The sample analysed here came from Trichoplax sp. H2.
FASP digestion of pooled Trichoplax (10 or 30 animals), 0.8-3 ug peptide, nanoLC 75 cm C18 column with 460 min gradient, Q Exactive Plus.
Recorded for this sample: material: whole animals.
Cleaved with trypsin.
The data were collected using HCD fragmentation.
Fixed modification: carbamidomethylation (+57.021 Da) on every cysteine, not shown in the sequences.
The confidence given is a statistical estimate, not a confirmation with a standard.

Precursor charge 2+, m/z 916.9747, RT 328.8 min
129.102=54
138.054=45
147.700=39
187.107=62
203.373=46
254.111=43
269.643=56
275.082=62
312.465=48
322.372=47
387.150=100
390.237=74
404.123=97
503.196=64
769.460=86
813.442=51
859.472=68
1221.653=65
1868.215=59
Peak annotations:
129.102 → y1-H2O
187.107 → a2
254.111 → b3-H2O
387.150 → b4
390.237 → y4
859.472 → y9
Peptide call: DVGDVDFLINNAGIVSGK, probability 60%
Measured neutral mass: 1831.935 Da